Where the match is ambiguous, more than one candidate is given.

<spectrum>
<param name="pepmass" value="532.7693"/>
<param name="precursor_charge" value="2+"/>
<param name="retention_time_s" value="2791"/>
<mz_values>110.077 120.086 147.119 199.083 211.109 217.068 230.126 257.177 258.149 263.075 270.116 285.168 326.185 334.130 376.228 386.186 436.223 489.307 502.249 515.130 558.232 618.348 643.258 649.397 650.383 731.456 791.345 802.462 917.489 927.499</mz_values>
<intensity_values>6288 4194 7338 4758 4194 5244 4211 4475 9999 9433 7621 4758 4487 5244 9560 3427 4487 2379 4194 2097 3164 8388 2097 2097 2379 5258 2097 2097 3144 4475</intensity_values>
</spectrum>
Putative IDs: {"M(ox)DALEITQK": "confident"}
Modified residues: oxidation on M1 | Chemical formula: C44H77N11O17S | Monoisotopic mass: 1063.5220 Da | Precursor error: +2.0 ppm | Bond coverage: 4 of 8 | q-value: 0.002 | From protein: Succinyl-diaminopimelate desuccinylase (dapE, O25002) | Organism: Helicobacter pylori | Observed mass: 1063.524 Da | Order not fixed by the main ion series: A3-L4, I6-K9
Peaks accounted for: 258.15 -> y2-NH3, 618.35 -> y5, 558.23 -> b5-H2O, 917.49 -> y8, 489.31 -> y4, 802.46 -> y7

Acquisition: Experimental condition: organism: Helicobacter pylori. The digesting enzyme was trypsin.